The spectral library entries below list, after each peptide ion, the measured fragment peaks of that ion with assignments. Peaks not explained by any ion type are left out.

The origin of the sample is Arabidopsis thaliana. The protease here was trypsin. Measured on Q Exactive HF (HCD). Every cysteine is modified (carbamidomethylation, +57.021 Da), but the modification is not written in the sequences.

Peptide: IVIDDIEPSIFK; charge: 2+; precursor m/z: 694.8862
120.081 287 F immonium
129.102 137 y1-H2O
147.113 57 y1
183.112 45 int SI-H2O
185.165 999 a2
201.123 110 int SI
213.160 846 b2
215.139 262 int IE-CO
229.118 47 int ID
243.135 80 int IE
294.181 107 y2
326.244 28 b3
344.143 146 int IDD
407.263 34 y3
457.227 32 int IDDI
473.188 29 int DDIE
591.349 493 y5
702.381 52 y6-H2O
720.394 140 y6
833.477 148 y7
948.512 225 y8
1063.525 405 y9
1176.615 639 y10
Estimated probability: 0.99

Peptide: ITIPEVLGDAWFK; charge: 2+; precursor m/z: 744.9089
120.081 39 F immonium
129.102 27 y1-H2O
130.086 11 y1-NH3
147.112 49 y1
183.150 21 int IP-CO
187.144 146 a2
197.129 409 b2-H2O
199.108 123 int PE-CO
211.144 23 int IP
215.139 302 b2
227.103 316 int PE
294.181 102 y2
310.212 355 b3-H2O
326.171 247 int PEV
340.187 22 int IPE
439.255 103 int IPEV
480.263 54 y3
551.298 141 y4
572.299 21 y10-H2O^2
581.301 655 y10^2
611.303 60 int PEVLGD
635.378 29 b6-H2O
637.842 76 y11^2
666.322 29 y5
723.346 270 y6
836.432 218 y7
935.498 259 y8
1046.526 12 y9-H2O
1064.539 115 y9
1161.595 999 y10
1274.668 58 y11
1375.719 19 y12
Estimated probability: 0.99

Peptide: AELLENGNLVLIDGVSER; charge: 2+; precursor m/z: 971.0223
175.119 216 y1
201.087 506 b2
314.171 890 b3
391.192 483 y3
547.284 510 y5
556.295 130 b5
662.309 628 y6
775.395 548 y7
888.480 999 y8
987.548 820 y9
1271.693 209 y12
1385.740 602 y13
Estimated probability: 0.99

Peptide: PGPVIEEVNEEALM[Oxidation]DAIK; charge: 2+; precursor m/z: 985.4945
129.102 101 y1-H2O
130.086 79 y1-NH3
147.113 207 y1
155.082 198 b2
169.134 244 int PV-CO
197.128 178 int PV
252.135 102 b3
254.149 80 int GPV
260.197 170 y2
263.070 100 int M[Oxidation]D
310.213 78 int PVI
323.208 638 a4
331.234 211 y3
351.203 999 b4
376.154 70 int LM[Oxidation]D
436.292 280 a5
446.263 171 y4
447.191 101 int ALM[Oxidation]D
464.287 618 b5
529.298 75 y5-CH4SO
565.332 69 a6
593.327 356 b6
706.380 105 y6
722.372 225 b7
777.416 126 y7
821.441 260 b8
906.461 98 y8
908.457 108 y16^2
908.958 136 y16^2 isotope
935.480 79 b9
953.494 601 p-CH4SO^2
976.482 107 p-H2O^2
1035.512 115 y9
1064.531 87 b10
1085.555 126 y10-CH4SO
1149.547 364 y10
1184.614 109 y11-CH4SO
1193.574 105 b11
1248.622 225 y11
1264.616 141 b12
1377.658 299 y12
1506.704 408 y13
1619.791 197 y14
Estimated probability: 0.99